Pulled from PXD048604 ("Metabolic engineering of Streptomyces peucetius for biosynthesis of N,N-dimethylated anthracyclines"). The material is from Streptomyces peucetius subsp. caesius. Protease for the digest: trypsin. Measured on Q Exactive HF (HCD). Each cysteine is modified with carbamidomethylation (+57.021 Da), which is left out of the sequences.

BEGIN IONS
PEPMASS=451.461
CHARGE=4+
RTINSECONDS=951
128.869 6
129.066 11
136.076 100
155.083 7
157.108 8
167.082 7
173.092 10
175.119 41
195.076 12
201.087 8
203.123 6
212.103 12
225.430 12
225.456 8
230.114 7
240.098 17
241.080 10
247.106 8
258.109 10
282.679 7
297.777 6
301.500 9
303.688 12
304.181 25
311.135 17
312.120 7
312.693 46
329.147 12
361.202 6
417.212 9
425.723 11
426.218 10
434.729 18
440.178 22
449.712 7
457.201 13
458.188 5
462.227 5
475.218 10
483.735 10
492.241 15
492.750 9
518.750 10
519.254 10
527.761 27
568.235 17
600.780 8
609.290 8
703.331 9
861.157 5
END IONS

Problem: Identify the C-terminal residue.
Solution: Arginine, written R.

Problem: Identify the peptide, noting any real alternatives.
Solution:
  QEAEQYADEDHRRR - 99%

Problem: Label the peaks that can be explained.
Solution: 136.076 imm Y; 312.693 y4²⁺; 175.119 y1; 527.761 y8²⁺; 304.181 y4-NH3²⁺; 440.178 b4-H2O; 434.729 y6²⁺; 568.235 b5-H2O; 240.098 b2-H2O; 311.135 b3-H2O; 492.241 y7²⁺; 329.147 b3; 425.723 y6-H2O²⁺; 483.735 y7-NH3²⁺; 519.254 y8-NH3²⁺; 173.092 EA-CO internal; 258.109 b2; 241.080 b2-NH3; 426.218 y6-NH3²⁺; 518.750 y8-H2O²⁺; 609.290 y9²⁺; 157.108 y1-H2O; 600.780 y9-NH3²⁺; 201.087 EA internal; 312.120 b3-NH3; 230.114 a2; 361.202 y5-H2O²⁺; 458.188 b4

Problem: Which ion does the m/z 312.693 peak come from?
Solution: At m/z 312.693 the ion is y4²⁺, which denotes the last 4 residues (HRRR), charge 2+.

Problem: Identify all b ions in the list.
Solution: b2, b3 and b4.

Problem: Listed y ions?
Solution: y1, y4, y6, y7, y8 and y9.